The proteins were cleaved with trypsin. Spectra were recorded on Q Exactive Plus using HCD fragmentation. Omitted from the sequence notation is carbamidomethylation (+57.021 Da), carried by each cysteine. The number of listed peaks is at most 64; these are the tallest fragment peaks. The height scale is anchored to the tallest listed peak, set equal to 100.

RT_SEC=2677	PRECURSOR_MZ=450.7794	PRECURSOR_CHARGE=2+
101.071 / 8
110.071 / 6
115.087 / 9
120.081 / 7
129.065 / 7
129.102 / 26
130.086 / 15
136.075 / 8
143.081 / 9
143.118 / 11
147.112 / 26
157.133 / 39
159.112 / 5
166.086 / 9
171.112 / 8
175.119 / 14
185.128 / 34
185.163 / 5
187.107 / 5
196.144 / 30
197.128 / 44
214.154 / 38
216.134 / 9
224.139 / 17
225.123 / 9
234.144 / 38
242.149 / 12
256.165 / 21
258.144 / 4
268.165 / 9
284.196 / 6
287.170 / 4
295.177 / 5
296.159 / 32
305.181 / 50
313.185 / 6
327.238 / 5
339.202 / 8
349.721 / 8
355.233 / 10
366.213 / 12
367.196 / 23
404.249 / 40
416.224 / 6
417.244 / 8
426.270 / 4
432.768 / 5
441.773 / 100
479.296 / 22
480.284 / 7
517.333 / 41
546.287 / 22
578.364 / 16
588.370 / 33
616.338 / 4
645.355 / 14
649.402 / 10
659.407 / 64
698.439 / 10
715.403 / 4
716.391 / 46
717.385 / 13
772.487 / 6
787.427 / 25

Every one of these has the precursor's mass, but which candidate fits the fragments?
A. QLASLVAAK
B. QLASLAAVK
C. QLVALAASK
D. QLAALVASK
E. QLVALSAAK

QLAALVASK (D). Compare the matched b and y ions: 6 for A, 6 for B, 6 for C, 10 for D and 4 for E.

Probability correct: 99%
What each peak is:
mz,ion
147.112,y1+
234.144,y2+
305.181,y3+
404.249,y4+
517.333,y5+
588.370,y6+
659.407,y7+
772.487,y8+
242.149,b2+
313.185,b3+
129.102,y1-H2O+
130.086,y1-NH3+
216.134,y2-H2O+
287.170,y3-H2O+
224.139,b2-H2O+
225.123,b2-NH3+
295.177,b3-H2O+
296.159,b3-NH3+
366.213,b4-H2O+
367.196,b4-NH3+
479.296,b5-H2O+
480.284,b5-NH3+
578.364,b6-H2O+
649.402,b7-H2O+
101.071,a1+
214.154,a2+
441.773,p-H2O++
115.087,int AA-CO
143.081,int AA
143.118,int VA-CO
157.133,int LA-CO
171.112,int VA
185.128,int LA
256.165,int LAA
258.144,int VAS
284.196,int ALV
355.233,int AALV